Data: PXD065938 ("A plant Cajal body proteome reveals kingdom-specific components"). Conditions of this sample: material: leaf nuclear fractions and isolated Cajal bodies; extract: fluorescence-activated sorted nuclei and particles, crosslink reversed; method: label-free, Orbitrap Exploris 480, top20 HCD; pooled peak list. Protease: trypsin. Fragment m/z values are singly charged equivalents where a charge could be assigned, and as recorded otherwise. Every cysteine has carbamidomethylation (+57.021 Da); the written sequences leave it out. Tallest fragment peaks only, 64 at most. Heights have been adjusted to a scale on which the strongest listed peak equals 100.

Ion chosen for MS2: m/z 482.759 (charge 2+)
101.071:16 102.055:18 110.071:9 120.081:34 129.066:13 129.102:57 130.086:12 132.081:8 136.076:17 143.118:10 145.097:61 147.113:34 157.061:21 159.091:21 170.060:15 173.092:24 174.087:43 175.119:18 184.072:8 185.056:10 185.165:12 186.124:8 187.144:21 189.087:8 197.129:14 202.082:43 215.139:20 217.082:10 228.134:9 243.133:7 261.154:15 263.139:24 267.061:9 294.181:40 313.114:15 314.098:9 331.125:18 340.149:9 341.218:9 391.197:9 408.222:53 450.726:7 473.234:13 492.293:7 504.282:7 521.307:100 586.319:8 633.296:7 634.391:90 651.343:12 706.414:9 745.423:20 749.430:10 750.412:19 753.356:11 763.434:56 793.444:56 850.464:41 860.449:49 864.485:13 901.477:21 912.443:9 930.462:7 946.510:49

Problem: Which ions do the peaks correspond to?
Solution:
E immonium 102.055
F immonium 120.081
y1-H2O 129.102
y1-NH3 130.086
y1 147.113
a2 174.087
b2-H2O 184.072
b2-NH3 185.056
int SE-CO 189.087
b2 202.082
int EI-CO 215.139
int SE 217.082
int LN 228.134
int EI 243.133
y4^2 261.154
y2 294.181
b3-H2O 313.114
b3-NH3 314.098
b3 331.125
int ILN 341.218
y3-NH3 391.197
y3 408.222
y4-NH3 504.282
y4 521.307
y5 634.391
y6-H2O 745.423
y6 763.434
y7 850.464

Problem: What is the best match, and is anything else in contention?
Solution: NSEILNFK [high]

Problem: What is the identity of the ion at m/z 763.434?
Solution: Assignment for m/z 763.434: y6, i.e. the last 6 residues (EILNFK), charge 1+.